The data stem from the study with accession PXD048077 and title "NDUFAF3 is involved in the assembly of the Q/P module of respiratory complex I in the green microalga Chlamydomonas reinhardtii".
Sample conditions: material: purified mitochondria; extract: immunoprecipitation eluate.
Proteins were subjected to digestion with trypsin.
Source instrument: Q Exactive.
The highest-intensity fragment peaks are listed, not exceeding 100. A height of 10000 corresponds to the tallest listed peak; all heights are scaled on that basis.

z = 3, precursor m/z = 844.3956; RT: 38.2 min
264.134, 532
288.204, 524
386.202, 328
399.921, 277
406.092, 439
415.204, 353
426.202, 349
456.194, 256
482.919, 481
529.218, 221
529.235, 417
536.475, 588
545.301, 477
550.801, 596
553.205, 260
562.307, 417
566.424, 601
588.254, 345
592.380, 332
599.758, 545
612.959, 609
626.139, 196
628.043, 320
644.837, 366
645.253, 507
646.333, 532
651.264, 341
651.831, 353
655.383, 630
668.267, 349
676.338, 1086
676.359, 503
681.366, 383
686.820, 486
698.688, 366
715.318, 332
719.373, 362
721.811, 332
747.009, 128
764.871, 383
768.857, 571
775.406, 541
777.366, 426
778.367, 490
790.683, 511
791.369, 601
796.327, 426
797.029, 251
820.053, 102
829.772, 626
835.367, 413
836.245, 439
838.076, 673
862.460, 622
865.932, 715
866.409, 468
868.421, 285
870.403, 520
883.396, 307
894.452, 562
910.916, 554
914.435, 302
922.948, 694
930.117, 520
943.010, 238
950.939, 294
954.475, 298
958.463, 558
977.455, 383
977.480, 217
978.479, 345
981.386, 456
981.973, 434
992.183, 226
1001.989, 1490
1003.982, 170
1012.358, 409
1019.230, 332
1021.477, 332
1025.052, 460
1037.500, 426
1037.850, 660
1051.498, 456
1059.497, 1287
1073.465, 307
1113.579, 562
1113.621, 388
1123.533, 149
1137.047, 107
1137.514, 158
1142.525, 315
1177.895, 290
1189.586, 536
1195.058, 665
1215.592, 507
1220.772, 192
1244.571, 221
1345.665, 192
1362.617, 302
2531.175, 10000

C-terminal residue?
It is arginine (R).

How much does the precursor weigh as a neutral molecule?
2530.165 Da, which is the difference m/z − 1.00728 multiplied by 3.

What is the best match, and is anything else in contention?
  AAGDVDSAGGRDGGGPTLDSVMGEALR (prob. 0.99)

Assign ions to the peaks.
y2+	288.204
b6+	529.218
y5+	545.301
y12++	644.837
y6+	676.338
b18-H2O++	768.857
y7+	775.406
b19++	835.367
y8+	862.460
y17++	865.932
y18++	894.452
y19-NH3++	914.435
y19++	922.948
y20++	958.463
y9+	977.480
y21++	1001.989
y22++	1059.497
y25++	1195.058
y13+	1345.665
precursor+	2531.175

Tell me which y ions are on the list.
y2, y5, y6, y7, y8, y9, y12, y13, y17, y18, y19, y20, y21, y22 and y25.

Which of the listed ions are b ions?
b6 and b19.

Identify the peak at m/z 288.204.
m/z 288.204 = y2+; the last 2 residues (LR), charge 1+.

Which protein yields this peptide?
Pseudouridine synthase RsuA/RluA-like domain-containing protein (CHLRE_10g428400v5, A0A2K3D9P1), residues 397 to 423.